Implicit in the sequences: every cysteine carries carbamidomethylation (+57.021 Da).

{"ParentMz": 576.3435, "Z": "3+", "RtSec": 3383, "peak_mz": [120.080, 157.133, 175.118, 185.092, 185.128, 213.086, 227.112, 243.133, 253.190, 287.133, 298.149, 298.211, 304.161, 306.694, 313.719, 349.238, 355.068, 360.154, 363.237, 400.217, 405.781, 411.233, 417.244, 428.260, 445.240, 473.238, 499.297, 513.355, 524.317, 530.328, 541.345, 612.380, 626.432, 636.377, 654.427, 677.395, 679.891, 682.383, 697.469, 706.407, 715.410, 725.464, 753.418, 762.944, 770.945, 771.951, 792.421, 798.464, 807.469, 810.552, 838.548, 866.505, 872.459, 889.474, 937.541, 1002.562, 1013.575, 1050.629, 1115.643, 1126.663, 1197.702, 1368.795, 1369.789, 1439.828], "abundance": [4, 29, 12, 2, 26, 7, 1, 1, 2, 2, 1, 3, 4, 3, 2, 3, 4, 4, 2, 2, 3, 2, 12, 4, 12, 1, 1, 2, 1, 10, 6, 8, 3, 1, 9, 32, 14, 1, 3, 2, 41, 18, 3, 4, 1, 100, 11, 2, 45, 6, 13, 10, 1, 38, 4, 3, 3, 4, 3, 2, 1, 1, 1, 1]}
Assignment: LALASRLLPDFLLER
Confidence: 99%
Modified residues: none; Elemental formula: C80H135N21O21; Theoretical neutral mass: 1726.0141 Da; Error: -3.2 ppm; Share of listed intensity explained: 87%; Cleavages seen: 14 of 14; Organism: Homo sapiens; Residues whose order the peaks leave open: none
Peaks accounted for: 175.118 [y1], 304.161 [y2], 417.244 [y3], 530.328 [y4], 677.395 [y5], 792.421 [y6], 889.474 [y7], 445.240 [y7++], 1002.562 [y8], 1115.643 [y9], 636.377 [y10++], 679.891 [y11++], 715.410 [y12++], 771.951 [y13++], 807.469 [y14++], 185.128 [b2], 298.211 [b3], 612.380 [b6], 306.694 [b6++], 725.464 [b7], 363.237 [b7++], 838.548 [b8], 1050.629 [b10], 1197.702 [b11], 287.133 [y2-NH3], 400.217 [y3-NH3], 706.407 [y12-H2O++], 762.944 [y13-H2O++], 798.464 [y14-H2O++], 157.133 [a2], 697.469 [a7], 810.552 [a8], 185.092 [int(PD-CO)], 213.086 [int(PD)], 243.133 [int(LE)], 360.154 [int(PDF)], 428.260 [int(LASR)], 473.238 [int(LPDF)], 120.080 [imm F]

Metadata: Sample: Homo sapiens. The digest was prepared with trypsin. Fragmented using HCD.